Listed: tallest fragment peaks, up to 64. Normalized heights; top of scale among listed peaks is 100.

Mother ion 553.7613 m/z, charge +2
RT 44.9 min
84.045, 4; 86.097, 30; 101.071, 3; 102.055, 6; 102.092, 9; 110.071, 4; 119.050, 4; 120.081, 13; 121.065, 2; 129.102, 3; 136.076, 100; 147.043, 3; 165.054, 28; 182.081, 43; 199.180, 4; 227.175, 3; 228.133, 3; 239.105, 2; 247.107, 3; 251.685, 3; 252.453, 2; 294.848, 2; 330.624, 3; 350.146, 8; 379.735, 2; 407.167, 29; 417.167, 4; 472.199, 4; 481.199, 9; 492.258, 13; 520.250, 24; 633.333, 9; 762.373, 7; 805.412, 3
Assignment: (pyro)-QTHGILEYY
Probability: 99%
Runners-up: nothing close
Modifications: cyclisation to pyroglutamate on the N-terminus
Elemental formula: C52H71N11O16
Calculated monoisotopic mass: 1105.5080 Da
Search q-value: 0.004
Source protein: Probable ATP-dependent RNA helicase DDX41 (DDX41, Q9UJV9)
Position in protein: 272-280
Matched peaks:
84.05 a1
86.10 imm(L/I)
101.07 imm(Q)
102.06 imm(E)
110.07 imm(H)
136.08 imm(Y)
182.08 y1
199.18 internal-IL-CO
227.18 internal-IL
350.15 b3
407.17 b4
492.26 a5
520.25 b5
633.33 b6
762.37 b7

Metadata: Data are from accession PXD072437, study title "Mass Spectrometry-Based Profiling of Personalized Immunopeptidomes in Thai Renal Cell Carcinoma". The sample was prepared from Homo sapiens. Tissue pulverised and lysed; HLA class I complexes immunopurified with W6/32 antibody on Protein G; peptides eluted in 10% acetic acid; offline RP-HPLC into 11 pooled fractions; nano LC-MS/MS on Q Exactive, label-free. Recorded for this sample: material: kidney tumour tissue; clinical group: renal cell carcinoma; extract: HLA class I immunopeptides (W6/32 immunoprecipitation); fraction: 4. These peptides were analyzed without prior protease digestion. Measurements were performed with Q Exactive HF as the instrument.